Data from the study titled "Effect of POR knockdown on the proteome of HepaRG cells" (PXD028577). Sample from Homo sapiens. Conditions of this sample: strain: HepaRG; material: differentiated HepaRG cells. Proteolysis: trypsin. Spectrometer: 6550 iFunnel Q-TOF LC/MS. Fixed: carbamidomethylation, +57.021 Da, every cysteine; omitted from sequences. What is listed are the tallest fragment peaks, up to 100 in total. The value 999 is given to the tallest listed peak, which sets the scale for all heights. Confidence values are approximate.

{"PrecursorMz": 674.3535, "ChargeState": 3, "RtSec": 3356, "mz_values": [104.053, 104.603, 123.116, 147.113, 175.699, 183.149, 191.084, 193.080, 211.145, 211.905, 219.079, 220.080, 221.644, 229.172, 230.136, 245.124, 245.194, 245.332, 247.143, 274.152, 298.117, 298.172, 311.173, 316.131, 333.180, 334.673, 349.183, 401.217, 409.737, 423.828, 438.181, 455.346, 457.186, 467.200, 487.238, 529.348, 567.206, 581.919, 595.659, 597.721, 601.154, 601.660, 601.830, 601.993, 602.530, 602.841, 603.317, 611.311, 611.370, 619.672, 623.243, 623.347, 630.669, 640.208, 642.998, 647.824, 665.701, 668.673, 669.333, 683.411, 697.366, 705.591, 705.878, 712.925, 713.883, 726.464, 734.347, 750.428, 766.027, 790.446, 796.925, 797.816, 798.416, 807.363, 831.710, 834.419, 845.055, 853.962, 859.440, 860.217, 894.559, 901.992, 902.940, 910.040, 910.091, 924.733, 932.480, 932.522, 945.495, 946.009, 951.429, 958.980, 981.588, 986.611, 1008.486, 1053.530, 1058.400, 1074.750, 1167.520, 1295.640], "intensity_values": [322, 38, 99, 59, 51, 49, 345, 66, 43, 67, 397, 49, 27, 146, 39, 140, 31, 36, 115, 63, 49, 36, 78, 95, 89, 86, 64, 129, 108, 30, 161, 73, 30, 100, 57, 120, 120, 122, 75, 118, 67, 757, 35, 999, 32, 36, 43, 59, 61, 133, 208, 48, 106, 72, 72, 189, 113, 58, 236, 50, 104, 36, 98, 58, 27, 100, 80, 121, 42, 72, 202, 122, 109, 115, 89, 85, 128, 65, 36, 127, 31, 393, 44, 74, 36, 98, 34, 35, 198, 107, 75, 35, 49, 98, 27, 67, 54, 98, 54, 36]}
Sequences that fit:
1. MSPLSIVTALVDKIDMCK (confidence 0.90)
Elemental formula: C87H153N21O27S3; Calculated monoisotopic mass: 2020.0407 Da; Precursor error: -1.0 ppm; From protein: Acyl-coenzyme A thioesterase 9, mitochondrial (ACOT9, Q9Y305); Location: 139-156; Species: Homo sapiens; Measured neutral mass: 2020.039 Da; Stretches of unproven order: S5-L10, V11-D15, M16-C17
Annotated peaks: 147.113 (y1) | 438.181 (y3) | 1008.486 (y8) | 796.925 (y14 2+) | 901.992 (y16 2+) | 601.660 (y16 3+) | 945.495 (y17 2+) | 630.669 (y17 3+) | 219.079 (b2) | 316.131 (b3) | 298.117 (b3-H2O) | 611.311 (b6-H2O) | 191.084 (a2) | 668.673 (precursor-NH3 3+) | 611.370 (internal PLSIVT) | 104.053 (imm M) | 220.080 (b2 isotope) | 601.993 (y16 3+ isotope)